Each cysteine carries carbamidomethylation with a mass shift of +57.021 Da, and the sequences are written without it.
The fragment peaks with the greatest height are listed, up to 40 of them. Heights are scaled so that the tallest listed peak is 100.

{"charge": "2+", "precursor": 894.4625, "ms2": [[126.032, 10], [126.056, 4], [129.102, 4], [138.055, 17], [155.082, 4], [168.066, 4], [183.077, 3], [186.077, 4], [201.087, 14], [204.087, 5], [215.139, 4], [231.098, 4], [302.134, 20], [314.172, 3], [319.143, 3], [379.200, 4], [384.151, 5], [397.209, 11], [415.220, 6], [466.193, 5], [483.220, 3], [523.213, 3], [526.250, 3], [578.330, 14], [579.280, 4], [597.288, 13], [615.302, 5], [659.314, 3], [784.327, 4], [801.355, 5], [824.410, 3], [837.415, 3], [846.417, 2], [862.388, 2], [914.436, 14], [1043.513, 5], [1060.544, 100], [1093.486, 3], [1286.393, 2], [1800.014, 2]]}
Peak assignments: {"y(1)-H2O": 129.10, "int PG": 155.08, "b(2)-H2O": 183.08, "b(2)": 201.09, "int LT": 215.14, "int TE": 231.10, "int TEA": 302.13, "b(3)": 314.17, "int GFN": 319.14, "int PGDN": 384.15, "b(4)-H2O": 397.21, "b(4)": 415.22, "int PGDNV": 483.22, "b(5)-H2O": 526.25, "y(5)": 578.33, "b(6)-H2O": 597.29, "b(6)": 615.30, "y(10)-NH3": 1043.51, "y(10)": 1060.54}
Rank 1: EALTEAIPGDNVGFNIK (prob. 0.90)
Chemical formula: C79H126N20O27; Precursor error: +0.2 ppm; Intensity explained: 69%; Bonds covered: 6 of 16; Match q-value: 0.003; Organism: Exaiptasia diaphana; Measured neutral mass: 1786.910 Da; Specificity: one end was not made by the enzyme

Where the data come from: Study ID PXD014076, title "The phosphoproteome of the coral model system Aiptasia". Species of origin: Exaiptasia diaphana. Recorded for this sample: material: whole anemones; extract: TiO2 phosphopeptide enrichment after high pH fractionation. The protein sample was treated with trypsin for digestion. Fragment peaks have been charge-reduced to 1+ wherever their charge could be determined.